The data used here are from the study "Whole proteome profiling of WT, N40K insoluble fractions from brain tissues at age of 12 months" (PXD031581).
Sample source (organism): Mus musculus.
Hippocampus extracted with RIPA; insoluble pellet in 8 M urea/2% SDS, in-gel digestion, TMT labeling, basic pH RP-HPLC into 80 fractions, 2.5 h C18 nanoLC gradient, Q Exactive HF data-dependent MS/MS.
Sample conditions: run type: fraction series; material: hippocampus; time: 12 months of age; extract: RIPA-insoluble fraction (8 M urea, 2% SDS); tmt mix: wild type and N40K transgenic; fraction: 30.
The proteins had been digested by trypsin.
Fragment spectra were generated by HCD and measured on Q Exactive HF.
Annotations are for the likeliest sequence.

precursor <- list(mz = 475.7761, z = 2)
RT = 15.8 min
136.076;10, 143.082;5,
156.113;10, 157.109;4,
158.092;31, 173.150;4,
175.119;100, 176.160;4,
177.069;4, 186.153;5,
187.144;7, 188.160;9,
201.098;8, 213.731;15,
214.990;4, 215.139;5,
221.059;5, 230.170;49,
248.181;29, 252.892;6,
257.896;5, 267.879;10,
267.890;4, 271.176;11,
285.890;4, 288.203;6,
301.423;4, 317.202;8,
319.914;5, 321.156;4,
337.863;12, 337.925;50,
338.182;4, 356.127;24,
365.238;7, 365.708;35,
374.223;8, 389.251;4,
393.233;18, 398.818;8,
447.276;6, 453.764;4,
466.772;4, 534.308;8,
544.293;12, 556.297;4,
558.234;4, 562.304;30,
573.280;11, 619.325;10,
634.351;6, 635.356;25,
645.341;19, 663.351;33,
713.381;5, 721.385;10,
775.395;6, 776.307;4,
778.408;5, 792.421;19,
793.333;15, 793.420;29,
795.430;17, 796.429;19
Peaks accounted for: 157.109: y1-H2O, 158.092: y1-NH3, 175.119: y1, 230.170: whole tag, 271.176: y2-NH3, 288.203: y2, 317.202: b1, 374.223: b2, 389.251: y3, 447.276: a3, 466.772: precursor-H2O++, 534.308: a4, 544.293: b4-H2O, 562.304: b4, 634.351: y6, 635.356: a5, 645.341: b5-H2O, 663.351: b5
Putative IDs:
* (tmt)-SGTSTLR (0.95)
Elemental formula: C36[13C]4H72N11[15N]O14
Cleavages seen: 5 of 6
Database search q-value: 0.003
Source protein: Sister chromatid cohesion protein PDS5 homolog B (Pds5b, Q4VA53)
Location: 846-852
Observed mass: 949.538 Da
Order taken from the database: T3-S4